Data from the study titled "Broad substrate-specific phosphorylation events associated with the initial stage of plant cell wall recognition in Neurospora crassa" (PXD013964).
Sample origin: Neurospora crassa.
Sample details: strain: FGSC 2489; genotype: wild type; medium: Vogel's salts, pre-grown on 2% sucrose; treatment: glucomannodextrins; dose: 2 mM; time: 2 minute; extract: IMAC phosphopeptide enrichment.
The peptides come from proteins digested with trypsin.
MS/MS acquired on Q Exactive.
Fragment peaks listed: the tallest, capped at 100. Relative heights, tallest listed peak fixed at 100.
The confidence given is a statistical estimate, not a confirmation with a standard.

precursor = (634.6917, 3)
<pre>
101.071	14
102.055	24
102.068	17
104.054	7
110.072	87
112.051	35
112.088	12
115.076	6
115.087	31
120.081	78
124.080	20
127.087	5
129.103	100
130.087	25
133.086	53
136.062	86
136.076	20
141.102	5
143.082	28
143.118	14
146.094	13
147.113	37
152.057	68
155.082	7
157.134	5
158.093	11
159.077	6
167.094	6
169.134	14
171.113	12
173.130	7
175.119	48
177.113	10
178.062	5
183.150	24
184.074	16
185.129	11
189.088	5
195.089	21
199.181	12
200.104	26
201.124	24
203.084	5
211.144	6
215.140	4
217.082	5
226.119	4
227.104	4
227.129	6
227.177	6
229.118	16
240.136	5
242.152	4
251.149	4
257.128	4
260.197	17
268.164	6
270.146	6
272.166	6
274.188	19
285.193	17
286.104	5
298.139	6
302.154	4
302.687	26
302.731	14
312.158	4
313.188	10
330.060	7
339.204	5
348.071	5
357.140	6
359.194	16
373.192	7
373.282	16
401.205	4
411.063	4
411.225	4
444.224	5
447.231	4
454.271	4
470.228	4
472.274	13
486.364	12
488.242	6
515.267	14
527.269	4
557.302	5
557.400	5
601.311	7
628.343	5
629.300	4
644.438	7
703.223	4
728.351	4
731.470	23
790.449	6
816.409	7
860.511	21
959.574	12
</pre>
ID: AAGLMAIDTVVESSAILIK (very high, 99%)
Calculated mass: 1901.0544 Da | Precursor mass error: -0.6 ppm | Explained intensity: 29% | Neutral mass: 1901.053 Da
Assigned peaks: 147.113 (y1), 260.197 (y2), 373.282 (y3), 486.364 (y4), 557.400 (y5), 644.438 (y6), 731.470 (y7), 860.511 (y8), 959.574 (y9), 143.082 (b2), 200.104 (b3), 313.188 (b4), 444.224 (b5), 515.267 (b6), 628.343 (b7), 129.103 (y1-18), 130.087 (y1-17), 115.087 (a2), 285.193 (a4), 102.055 (imm E), 104.054 (imm M)